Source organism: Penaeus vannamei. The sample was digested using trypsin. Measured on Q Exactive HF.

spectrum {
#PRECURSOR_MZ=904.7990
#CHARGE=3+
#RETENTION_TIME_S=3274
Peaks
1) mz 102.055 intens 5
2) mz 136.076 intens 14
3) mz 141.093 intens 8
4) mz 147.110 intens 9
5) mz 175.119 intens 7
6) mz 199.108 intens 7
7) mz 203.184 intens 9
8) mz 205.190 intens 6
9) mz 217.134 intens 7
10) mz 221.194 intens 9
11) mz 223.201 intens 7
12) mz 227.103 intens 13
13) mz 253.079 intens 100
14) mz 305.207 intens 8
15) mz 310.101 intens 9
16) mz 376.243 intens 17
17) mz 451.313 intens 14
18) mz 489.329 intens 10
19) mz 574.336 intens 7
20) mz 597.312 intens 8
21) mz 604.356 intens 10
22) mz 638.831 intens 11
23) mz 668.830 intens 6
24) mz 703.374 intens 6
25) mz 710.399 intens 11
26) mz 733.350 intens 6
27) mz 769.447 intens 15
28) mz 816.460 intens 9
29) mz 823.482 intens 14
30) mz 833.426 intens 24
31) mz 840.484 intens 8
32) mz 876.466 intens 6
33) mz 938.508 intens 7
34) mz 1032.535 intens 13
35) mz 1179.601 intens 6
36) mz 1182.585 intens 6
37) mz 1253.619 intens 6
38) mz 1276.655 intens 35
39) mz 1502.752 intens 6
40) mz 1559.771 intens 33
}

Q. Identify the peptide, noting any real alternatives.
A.
* (+304.21)-YEIIDEDATEIEFAGNFK(+304.21) (0.99)

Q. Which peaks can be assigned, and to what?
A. 769.447 (y(4)); 451.313 (y(1)); 136.076 (Imm-Y); 823.482 (b(4)); 710.399 (b(3)); 597.312 (b(2)); 840.484 (y(5)); 938.508 (b(5)); 1253.619 (b(8)); 1182.585 (b(7)); 102.055 (Imm-E)